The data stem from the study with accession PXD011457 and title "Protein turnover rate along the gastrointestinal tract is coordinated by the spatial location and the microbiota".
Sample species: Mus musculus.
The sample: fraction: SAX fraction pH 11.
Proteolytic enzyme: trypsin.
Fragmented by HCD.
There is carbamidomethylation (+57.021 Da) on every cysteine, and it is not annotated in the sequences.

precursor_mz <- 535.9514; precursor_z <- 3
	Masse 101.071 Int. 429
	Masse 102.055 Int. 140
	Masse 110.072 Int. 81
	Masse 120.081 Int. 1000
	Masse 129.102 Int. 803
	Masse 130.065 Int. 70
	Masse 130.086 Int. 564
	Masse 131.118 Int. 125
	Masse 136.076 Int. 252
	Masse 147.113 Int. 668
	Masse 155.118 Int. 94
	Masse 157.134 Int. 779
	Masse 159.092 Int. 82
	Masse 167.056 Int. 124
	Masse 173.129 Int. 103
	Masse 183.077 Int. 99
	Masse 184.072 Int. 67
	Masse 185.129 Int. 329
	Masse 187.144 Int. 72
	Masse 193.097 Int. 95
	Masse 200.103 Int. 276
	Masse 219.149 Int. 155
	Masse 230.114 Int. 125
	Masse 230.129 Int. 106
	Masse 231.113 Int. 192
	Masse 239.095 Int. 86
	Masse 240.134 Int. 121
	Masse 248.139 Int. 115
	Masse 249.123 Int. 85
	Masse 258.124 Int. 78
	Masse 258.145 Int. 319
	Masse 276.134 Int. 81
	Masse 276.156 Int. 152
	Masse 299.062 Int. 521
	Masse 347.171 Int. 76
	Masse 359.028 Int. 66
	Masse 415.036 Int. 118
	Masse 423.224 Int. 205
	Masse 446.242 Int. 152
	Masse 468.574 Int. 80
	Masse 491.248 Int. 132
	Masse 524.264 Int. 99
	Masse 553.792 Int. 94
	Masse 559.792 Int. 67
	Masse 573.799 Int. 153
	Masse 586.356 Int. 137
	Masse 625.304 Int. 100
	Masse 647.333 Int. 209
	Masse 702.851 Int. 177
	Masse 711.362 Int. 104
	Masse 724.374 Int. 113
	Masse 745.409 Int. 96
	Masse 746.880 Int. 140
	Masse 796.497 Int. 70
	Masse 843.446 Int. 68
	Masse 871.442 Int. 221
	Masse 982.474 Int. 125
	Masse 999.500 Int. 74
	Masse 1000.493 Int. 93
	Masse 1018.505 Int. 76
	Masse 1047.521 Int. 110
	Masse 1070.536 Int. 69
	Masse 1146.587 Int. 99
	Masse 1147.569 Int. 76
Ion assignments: {"147.11": "y1 +K", "276.16": "y2 +E", "423.22": "y3 +F", "1047.52": "y9", "524.26": "y9^2", "1146.59": "y10 +V", "573.80": "y10^2", "647.33": "y11^2 +F", "711.36": "y12^2 +Q", "746.88": "y13^2 +A", "185.13": "b2 +LA", "129.10": "y1-H2O", "130.09": "y1-NH3", "258.15": "y2-H2O", "702.85": "y12-NH3^2", "157.13": "a2", "200.10": "AQ internal", "248.14": "QF-CO internal", "276.13": "QF internal", "347.17": "AQF internal", "446.24": "AQFV internal", "101.07": "immonium Q", "102.06": "immonium E", "120.08": "immonium F"}
Sequence: LAQFVARNGPEFEK
Reliability: 0.99
Also possible: -
Modifications: none | Formula: C73H112N20O21 | Calculated mass: 1604.8311 Da | Explained intensity: 61% | Cleavages seen: 8 of 13 | Protein match: Calcium homeostasis endoplasmic reticulum protein (Cherp, Q8CGZ0) | Residues: 19-32 | Protein's organism: Mus musculus | Precursor neutral mass: 1604.832 Da | Order not fixed by the main ion series: A6-E11